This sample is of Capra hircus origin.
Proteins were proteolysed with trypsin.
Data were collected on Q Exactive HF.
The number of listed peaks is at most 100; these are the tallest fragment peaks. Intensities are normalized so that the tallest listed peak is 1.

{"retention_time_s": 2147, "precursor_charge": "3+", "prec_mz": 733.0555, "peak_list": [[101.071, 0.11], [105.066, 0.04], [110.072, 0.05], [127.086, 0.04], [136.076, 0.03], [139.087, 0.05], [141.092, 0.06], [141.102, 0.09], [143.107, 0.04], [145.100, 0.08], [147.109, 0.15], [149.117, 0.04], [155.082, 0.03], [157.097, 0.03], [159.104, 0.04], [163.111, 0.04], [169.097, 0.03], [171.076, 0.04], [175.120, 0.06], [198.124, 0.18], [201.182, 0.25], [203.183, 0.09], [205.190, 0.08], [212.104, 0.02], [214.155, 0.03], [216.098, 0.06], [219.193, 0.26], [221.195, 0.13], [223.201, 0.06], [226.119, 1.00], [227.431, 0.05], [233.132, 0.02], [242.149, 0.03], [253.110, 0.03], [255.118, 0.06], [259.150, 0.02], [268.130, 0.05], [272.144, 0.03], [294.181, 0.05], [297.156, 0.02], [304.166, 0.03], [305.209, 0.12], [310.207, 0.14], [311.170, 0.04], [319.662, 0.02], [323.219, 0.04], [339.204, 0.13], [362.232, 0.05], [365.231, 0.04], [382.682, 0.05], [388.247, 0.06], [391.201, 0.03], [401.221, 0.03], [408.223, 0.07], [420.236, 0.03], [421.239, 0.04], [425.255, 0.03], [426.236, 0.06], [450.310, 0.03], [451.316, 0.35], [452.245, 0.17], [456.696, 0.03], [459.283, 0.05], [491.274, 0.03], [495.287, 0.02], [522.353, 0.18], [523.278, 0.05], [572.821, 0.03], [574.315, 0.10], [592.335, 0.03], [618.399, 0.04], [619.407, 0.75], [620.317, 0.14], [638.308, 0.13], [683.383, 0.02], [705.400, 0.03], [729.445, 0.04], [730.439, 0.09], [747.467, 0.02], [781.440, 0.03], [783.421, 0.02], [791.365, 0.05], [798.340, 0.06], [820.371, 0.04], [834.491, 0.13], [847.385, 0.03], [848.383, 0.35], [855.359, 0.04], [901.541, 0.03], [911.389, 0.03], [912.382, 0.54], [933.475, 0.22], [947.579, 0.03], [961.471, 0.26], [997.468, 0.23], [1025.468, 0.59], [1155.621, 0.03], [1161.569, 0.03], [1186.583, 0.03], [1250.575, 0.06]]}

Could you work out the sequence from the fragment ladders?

The precursor has m/z 733.0555 and charge 3+, which gives a neutral mass of 2196.145 Da.

y series | from C-terminus | start H2O + H+ (19.018):
y1 451.316: +432.298 = K(+304.21)
y2 522.353: +71.037 = A
y3 619.407: +97.054 = P
y4 747.467: +128.060 = Q
y5 834.491: +87.024 = S
y6 947.579: +113.088 = L/I
From the last y ion to the whole peptide (MH+): 1249.57 = a gap of unknown composition

b ions, from the N-terminus, starting at a proton (1.007):
b1 452.245: +451.238 = M(+15.99) with the terminal +304.21
b2 523.278: +71.033 = A
b3 638.308: +115.030 = D
b4 798.340: +160.032 = C(+57.02)
b5 855.359: +57.019 = G
b6 912.382: +57.023 = G
b7 1025.468: +113.086 = L/I
b9 1250.575: +225.107 = a gap, perhaps P + Q

These steps get as far as [iTRAQ8plex]-M[Oxidation]ADC[Carbamidomethyl]GGL<225.107>LSQPAK[iTRAQ8plex], leaving the gaps open. Any L could be I.

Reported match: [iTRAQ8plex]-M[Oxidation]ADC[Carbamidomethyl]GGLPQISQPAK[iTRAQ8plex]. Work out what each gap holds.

The gap of 225.107 is PQ, calculated 225.111.
The whole peptide comes to 2196.149 Da, against 2196.145 measured.

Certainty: 99%
Marked peaks: imm Q = 101.071, int QPA = 297.156, cleaved tag = 305.209, y3++ = 310.207, y1 = 451.316, b1 = 452.245, b2-CH4SO = 459.283, a2 = 495.287, y2 = 522.353, b2 = 523.278, b3-CH4SO = 574.315, y3 = 619.407, b3 = 638.308, y4-NH3 = 730.439, y4 = 747.467, b5-CH4SO = 791.365, b4 = 798.340, y5 = 834.491, b6-CH4SO = 848.383, b5 = 855.359, b6 = 912.382, y6 = 947.579, b7-CH4SO = 961.471, a7 = 997.468, b7 = 1025.468, b9-CH4SO = 1186.583, b9 = 1250.575